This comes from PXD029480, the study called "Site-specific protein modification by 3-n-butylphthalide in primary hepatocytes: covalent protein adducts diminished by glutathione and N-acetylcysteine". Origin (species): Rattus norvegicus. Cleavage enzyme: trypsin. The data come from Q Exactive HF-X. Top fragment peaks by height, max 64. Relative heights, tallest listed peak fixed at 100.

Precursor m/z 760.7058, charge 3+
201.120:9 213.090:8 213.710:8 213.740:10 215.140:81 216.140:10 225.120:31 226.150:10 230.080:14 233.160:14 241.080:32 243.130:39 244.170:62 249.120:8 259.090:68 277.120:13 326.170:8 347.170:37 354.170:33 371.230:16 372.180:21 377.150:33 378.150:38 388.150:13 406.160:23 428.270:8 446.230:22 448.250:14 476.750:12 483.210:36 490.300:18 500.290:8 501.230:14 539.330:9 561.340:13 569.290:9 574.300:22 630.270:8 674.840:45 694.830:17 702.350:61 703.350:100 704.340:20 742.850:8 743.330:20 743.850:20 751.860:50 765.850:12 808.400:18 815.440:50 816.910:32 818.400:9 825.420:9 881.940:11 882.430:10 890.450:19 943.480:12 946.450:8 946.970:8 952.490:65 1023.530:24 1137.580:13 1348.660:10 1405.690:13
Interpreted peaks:
y13++: 703.350
a2: 215.140
internal-EE: 259.090
y8: 952.490
y6: 702.350
y14-NH3++: 751.860
y7: 815.440
y12++: 674.840
b2: 243.130
y3: 347.170
b4-H2O: 483.210
b3-H2O: 354.170
internal-EE-H2O: 241.080
y15++: 816.910
b2-H2O: 225.120
y9: 1023.530
internal-EEF: 406.160
y5: 574.300
y4: 446.230
b3: 372.180
y16++: 890.450
y15-NH3++: 808.400
y13-NH3++: 694.830
internal-EF: 277.120
y13: 1405.690
y10: 1137.580
internal-EEF-H2O: 388.150
y8++: 476.750
y16-NH3++: 881.940
y12: 1348.660
y10++: 569.290
y17-NH3++: 946.450
b5-H2O: 630.270
Proposed sequence: ELEEFINGPNNAHIQQVGDR (prob. 0.99)
Chemical formula: C97H150N30O34
Mass error: +1.1 ppm
Share of listed intensity explained: 69%
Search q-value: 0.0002
Organism: Rattus norvegicus
Specificity: one end was not made by the enzyme
Stretches of unproven order: E1-L2, I6-N7, P9-N10, G18-R20